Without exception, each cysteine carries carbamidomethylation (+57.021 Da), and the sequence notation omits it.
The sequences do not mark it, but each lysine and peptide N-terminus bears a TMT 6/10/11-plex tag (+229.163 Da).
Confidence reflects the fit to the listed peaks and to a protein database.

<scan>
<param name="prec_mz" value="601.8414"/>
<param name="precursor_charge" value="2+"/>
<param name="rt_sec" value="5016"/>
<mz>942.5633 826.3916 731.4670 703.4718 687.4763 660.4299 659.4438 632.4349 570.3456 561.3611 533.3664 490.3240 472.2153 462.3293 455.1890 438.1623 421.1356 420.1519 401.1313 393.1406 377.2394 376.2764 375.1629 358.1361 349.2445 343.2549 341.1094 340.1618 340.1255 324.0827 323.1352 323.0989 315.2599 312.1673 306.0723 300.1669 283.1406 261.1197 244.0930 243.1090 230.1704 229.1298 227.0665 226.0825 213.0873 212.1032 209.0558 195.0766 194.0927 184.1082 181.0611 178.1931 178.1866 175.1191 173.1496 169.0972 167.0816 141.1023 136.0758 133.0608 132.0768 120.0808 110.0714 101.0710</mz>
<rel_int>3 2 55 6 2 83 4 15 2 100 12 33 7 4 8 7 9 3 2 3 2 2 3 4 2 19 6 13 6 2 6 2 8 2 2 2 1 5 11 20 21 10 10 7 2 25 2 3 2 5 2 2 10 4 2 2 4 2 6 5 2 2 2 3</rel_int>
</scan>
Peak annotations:
  133.0608 y1 +N
  261.1197 y2 +Q
  375.1629 y3 +N
  472.2153 y4 +P
  343.2549 b1 +L
  490.3240 b2 +F
  561.3611 b3 +A
  660.4299 b4 +V
  731.4670 b5 +A
  942.5633 b7 +PN
  243.1090 y2-H2O
  244.0930 y2-NH3
  358.1361 y3-NH3
  455.1890 y4-NH3
  315.2599 a1
  462.3293 a2
  533.3664 a3
  632.4349 a4
  703.4718 a5
  141.1023 int. AP-CO
  169.0972 int. AP
  184.1082 int. PN-CO
  212.1032 int. PN
  283.1406 int. APN
  340.1618 int. PNQ
  101.0710 Imm-Q
  120.0808 Imm-F
  230.1704 tag ion
Plausible peptides:
1) LFAVAPNQN (99%)
Mods: only the fixed ones | Molecular formula: C52[13C]4H88N13[15N]O15 | Explained intensity: 78% | Backbone bonds with an ion: 8 of 8 | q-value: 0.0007 | Source protein: Collagen alpha-2(VI) chain (COL6A2, P12110) | Species: Homo sapiens | Observed mass: 1201.668 Da | Specificity: one end was not made by the enzyme

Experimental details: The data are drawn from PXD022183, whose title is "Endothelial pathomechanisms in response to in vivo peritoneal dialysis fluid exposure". Species of origin: Homo sapiens. The study examines how exposure to conventional glucose-based peritoneal dialysis fluid changes the proteome of peritoneal vascular endothelium. Omental arterioles were micro-dissected from biopsies of children on peritoneal dialysis and of age-matched controls with normal renal function, then compared by TMT multiplexed proteomics; a parallel in vitro endothelial cell model tested dialysis fluid with and without alanyl-glutamine. The protease used was trypsin. Mass spectrometer: Q Exactive. Fragmentation method: HCD.